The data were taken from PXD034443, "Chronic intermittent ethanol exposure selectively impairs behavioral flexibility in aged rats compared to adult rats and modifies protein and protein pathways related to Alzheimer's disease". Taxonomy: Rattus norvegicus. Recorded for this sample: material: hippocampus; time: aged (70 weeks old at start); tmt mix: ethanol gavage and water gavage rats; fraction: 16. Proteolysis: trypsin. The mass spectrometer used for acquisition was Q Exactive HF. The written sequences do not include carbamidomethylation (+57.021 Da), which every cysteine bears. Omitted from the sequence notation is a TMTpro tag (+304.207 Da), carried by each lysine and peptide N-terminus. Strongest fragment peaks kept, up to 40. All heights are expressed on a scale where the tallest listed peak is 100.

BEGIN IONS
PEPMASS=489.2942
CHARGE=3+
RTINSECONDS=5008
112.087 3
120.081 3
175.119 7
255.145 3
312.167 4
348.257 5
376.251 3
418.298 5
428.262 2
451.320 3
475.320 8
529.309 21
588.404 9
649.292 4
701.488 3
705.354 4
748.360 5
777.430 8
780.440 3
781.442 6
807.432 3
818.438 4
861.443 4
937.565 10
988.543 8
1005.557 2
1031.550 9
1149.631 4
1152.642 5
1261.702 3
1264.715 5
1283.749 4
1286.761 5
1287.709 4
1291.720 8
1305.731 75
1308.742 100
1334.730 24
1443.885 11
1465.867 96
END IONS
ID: LGLLVDTVGPR with a sodium ion in place of a proton (+21.982 Da) (unlocalised)
Chance of being right: 0.90
Neutral mass: 1464.861 Da
Marked peaks:
m/z 1465.867: parent
m/z 529.309: y5
m/z 937.565: b6
m/z 1031.550: y10-NH3
m/z 588.404: b3
m/z 475.320: b2
m/z 175.119: y1
m/z 748.360: y7-NH3
m/z 418.298: b1
m/z 861.443: y8-NH3
m/z 649.292: y6-NH3
m/z 312.167: y3-NH3
m/z 701.488: b4
m/z 112.087: imm R-NH3
m/z 255.145: y2-NH3
m/z 428.262: y4